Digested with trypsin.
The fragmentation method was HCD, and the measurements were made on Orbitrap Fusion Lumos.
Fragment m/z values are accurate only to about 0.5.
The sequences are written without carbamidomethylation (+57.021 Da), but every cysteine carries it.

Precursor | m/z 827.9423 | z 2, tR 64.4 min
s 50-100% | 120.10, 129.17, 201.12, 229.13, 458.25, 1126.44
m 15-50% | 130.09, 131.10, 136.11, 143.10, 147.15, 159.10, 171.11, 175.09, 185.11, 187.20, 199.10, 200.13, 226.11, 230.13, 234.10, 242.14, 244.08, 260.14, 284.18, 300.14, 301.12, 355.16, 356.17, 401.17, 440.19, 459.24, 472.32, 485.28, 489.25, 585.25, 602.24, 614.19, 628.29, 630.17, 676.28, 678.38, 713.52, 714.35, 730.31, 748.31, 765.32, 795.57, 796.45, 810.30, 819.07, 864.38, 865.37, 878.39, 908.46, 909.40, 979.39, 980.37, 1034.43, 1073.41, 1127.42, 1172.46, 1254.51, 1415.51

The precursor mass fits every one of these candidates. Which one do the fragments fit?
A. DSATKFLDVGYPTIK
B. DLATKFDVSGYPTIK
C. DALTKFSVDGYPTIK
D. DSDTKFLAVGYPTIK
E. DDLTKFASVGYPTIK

DLATKFDVSGYPTIK, candidate B. Matched b and y ions stand at 8 for A, 17 for B, 14 for C, 8 for D and 9 for E.

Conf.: 99%
Assigned peaks: imm. F (120.10), y1-H2O (129.17), imm. Y (136.11), y1 (147.15), a2 (201.12), b2 (229.13), y2-H2O (242.14), y2 (260.14), b3 (300.14), b4 (401.17), y4-H2O (440.19), y4 (458.25), y4 iso1 (459.24), b9(2+) (489.25), b6 (676.28), y6 (678.38), y7-NH3 (748.31), y7 (765.32), precursor-H2O(2+) (819.07), y8 (864.38), y8 iso1 (865.37), y9 (979.39), y9 iso1 (980.37), b10 (1034.43), y10 (1126.44), y10 iso1 (1127.42), y11 (1254.51)